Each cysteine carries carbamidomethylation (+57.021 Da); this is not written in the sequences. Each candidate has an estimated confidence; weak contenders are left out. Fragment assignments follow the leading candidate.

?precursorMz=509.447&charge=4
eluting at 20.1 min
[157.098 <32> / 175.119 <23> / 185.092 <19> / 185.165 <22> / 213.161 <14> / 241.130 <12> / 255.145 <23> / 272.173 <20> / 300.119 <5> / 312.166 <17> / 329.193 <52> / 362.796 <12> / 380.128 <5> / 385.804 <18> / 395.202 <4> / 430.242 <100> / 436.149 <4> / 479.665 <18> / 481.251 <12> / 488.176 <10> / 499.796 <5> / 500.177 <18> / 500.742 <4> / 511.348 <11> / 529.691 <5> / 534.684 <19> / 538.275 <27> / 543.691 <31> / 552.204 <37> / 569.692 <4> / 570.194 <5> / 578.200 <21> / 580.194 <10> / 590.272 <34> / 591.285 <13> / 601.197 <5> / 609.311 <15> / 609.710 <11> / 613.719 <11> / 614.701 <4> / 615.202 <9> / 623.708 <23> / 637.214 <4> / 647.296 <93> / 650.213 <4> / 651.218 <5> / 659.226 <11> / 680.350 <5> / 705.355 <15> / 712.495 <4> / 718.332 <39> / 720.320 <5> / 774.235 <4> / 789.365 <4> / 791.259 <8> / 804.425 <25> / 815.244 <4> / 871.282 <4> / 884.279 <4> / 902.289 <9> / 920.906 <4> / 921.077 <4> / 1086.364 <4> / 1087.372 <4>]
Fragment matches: 175.119 -> y1, 272.173 -> y2, 329.193 -> y3, 430.242 -> y4, 590.272 -> y5, 647.296 -> y6, 718.332 -> y7, 789.365 -> y8, 185.092 -> b2, 479.665 -> b8(2+), 1086.364 -> b9, 543.691 -> b9(2+), 623.708 -> b10(2+), 659.226 -> b11(2+), 255.145 -> y2-17, 312.166 -> y3-17, 534.684 -> b9-18(2+), 614.701 -> b10-18(2+), 650.213 -> b11-18(2+), 157.098 -> a2, 300.119 -> int PSD, 1087.372 -> b9 isotope
Leading candidate: SPSDCCHNQCAAGCTGPR
Conf.: 0.99
Alternatives: none
Mods: only the fixed ones
Formula: C75H119N29O30S4
Protein: Epidermal growth factor receptor (EGFR, P00533)
Species: Homo sapiens
Observed mass: 2033.759 Da
Order taken from the database: S1-P2, S3-N8

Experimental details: The sample was obtained from Homo sapiens. Experimental condition: material: cells; genotype: wild type EGFR; extract: EGFR immunoprecipitate; method: AP-MS, Q Exactive. The proteins were cleaved with trypsin. Fragmentation: HCD.